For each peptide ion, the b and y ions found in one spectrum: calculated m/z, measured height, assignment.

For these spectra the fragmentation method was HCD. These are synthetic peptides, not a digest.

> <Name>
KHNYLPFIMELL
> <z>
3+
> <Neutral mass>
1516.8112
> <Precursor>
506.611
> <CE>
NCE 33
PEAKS
1. (132.102, 100.0%) <y1>
2. (245.186, 20.3%) <y2>
3. (266.161, 3.8%) <b2>
4. (272.137, 1.0%) <b4++>
5. (328.679, 4.0%) <b5++>
6. (374.229, 0.8%) <y3>
7. (377.206, 8.4%) <b6++>
8. (380.204, 2.7%) <b3>
9. (450.740, 40.7%) <b7++>
10. (507.282, 57.8%) <b8++>
11. (543.267, 6.9%) <b4>
12. (572.802, 24.3%) <b9++>
13. (637.324, 20.2%) <b10++>
14. (656.352, 23.9%) <b5>
15. (693.866, 2.3%) <b11++>
16. (753.404, 1.4%) <b6>
17. (862.474, 0.9%) <y7>
18. (900.473, 32.8%) <b7>
19. (1013.557, 31.3%) <b8>
20. (1144.597, 6.8%) <b9>
21. (1273.640, 7.2%) <b10>

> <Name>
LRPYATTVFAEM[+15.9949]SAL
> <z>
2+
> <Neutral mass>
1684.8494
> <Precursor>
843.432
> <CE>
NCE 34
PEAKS
1. (132.102, 14.7%) <y1>
2. (203.139, 6.8%) <y2>
3. (270.192, 19.9%) <b2>
4. (451.758, 25.5%) <b8++>
5. (525.293, 17.7%) <b9++>
6. (560.811, 23.8%) <b10++>
7. (625.332, 7.0%) <b11++>
8. (702.393, 18.6%) <b6>
9. (803.441, 34.9%) <b7>
10. (902.509, 100.0%) <b8>
11. (1049.578, 74.2%) <b9>
12. (1120.615, 61.1%) <b10>
13. (1249.658, 87.3%) <b11>

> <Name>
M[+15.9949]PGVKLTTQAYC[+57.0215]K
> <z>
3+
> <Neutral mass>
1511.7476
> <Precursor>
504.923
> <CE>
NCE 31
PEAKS
1. (147.113, 43.7%) <y1>
2. (307.143, 38.8%) <y2>
3. (470.207, 55.9%) <y3>
4. (541.244, 84.8%) <y4>
5. (556.792, 33.3%) <y9++>
6. (606.326, 7.1%) <y10++>
7. (634.837, 40.8%) <y11++>
8. (642.364, 6.1%) <b6>
9. (669.302, 35.1%) <y5>
10. (683.363, 100.0%) <y12++>
11. (770.350, 33.4%) <y6>
12. (871.398, 36.0%) <y7>
13. (984.482, 18.8%) <y8>

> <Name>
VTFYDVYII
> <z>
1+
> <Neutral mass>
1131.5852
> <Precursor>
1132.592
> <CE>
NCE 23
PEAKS
1. (245.186, 3.3%) <y2>
2. (511.255, 6.2%) <b4>
3. (626.282, 49.0%) <b5>
4. (725.350, 66.7%) <b6>
5. (888.414, 100.0%) <b7>
6. (1001.498, 76.5%) <b8>